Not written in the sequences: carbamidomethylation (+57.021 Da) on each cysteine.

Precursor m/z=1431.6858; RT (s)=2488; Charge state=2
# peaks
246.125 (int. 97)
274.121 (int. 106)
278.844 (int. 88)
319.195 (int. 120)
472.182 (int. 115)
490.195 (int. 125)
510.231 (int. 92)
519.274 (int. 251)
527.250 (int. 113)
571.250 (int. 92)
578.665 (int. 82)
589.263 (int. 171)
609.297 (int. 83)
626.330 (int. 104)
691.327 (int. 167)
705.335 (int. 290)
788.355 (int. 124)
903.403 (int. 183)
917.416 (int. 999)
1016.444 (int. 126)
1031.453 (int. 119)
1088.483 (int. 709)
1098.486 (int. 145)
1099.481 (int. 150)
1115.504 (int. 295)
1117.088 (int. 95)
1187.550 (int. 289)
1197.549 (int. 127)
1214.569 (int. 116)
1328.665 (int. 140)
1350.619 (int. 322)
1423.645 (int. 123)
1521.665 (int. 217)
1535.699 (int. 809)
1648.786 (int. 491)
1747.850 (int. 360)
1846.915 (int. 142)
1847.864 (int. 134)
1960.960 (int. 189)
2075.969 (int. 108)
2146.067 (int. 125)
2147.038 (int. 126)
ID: CISEVQANNVVLGQYVGNPDGEGE(+14.02)ATK (85%)
Modified residues: methylation on E24
Backbone bonds with an ion: 18 of 26
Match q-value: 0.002
Source protein: Glucose-6-phosphate 1-dehydrogenase (G6PD, P11413)
Protein positions: 294-320
Neutral mass: 2861.357 Da
Residues whose order the peaks leave open: C1-I2, S3-E4, G13-Q14, P19-D20, G21-E22, G23-E24, A25-K27
Assignments: 246.125 is a2; 274.121 is b2; 319.195 is y3; 472.182 is b4-18; 490.195 is b4; 519.274 is y5; 571.250 is b5-18; 589.263 is b5; 705.335 is y7; 788.355 is b7; 917.416 is y9; 1016.444 is b9; 1031.453 is y10; 1088.483 is y11; 1098.486 is b10-17; 1099.481 is b10-17 isotope; 1115.504 is b10; 1187.550 is y12; 1197.549 is b11-17; 1214.569 is b11; 1350.619 is y13; 1535.699 is y15; 1648.786 is y16; 1747.850 is y17; 1846.915 is y18; 1960.960 is y19; 2146.067 is y21

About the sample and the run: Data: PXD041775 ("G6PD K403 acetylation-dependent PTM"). This one is from Homo sapiens. Sample conditions: strain: HEK293T; material: immunoprecipitated Flag-tagged G6PD (gel band); extract: anti-Flag immunoprecipitation, in-gel tryptic digest. The proteins underwent trypsin digestion. The fragmentation method was HCD, and the measurements were made on Q Exactive.